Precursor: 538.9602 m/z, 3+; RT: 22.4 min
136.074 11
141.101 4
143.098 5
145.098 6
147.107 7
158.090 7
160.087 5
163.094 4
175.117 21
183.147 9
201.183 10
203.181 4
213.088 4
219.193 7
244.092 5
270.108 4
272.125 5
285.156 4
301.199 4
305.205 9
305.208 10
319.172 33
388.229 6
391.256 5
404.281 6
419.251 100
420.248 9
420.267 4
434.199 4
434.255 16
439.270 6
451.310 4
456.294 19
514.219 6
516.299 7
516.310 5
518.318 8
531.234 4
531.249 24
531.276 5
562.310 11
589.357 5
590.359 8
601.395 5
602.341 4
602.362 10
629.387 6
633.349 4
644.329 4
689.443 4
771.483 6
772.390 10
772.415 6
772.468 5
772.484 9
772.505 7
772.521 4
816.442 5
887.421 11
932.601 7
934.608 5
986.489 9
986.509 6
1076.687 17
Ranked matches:
1. [iTRAQ8plex]-NPIVDGALPDGSR (prob. 0.99)
Formula: C62[13C]7H115N20[15N]O23
Theoretical neutral mass: 1613.8680 Da
Cleavages seen: 10 of 12
Observed mass: 1613.859 Da
Stretches of unproven order: G6-A7, G11-S12
Explained peaks:
| m/z | ion |
|---|---|
| 175.117 | y1 |
| 319.172 | y3 |
| 160.087 | y3++ |
| 434.199 | y4 |
| 531.249 | y5 |
| 644.329 | y6 |
| 772.390 | y8 |
| 887.421 | y9 |
| 986.489 | y10 |
| 419.251 | b1 |
| 516.310 | b2 |
| 629.387 | b3 |
| 158.090 | y1-NH3 |
| 514.219 | y5-NH3 |
| 391.256 | a1 |
| 601.395 | a3 |
| 244.092 | internal-DGA |
| 270.108 | internal-PDG |
| 272.125 | internal-VDG |

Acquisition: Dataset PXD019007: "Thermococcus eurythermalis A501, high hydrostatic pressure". The material is from Thermococcus eurythermalis. Sample details: strain: A501; material: cells; medium: Thermococcales rich medium; genome: CP008887-CP008888. Digestion was done with trypsin. These spectra were measured on TripleTOF 5600.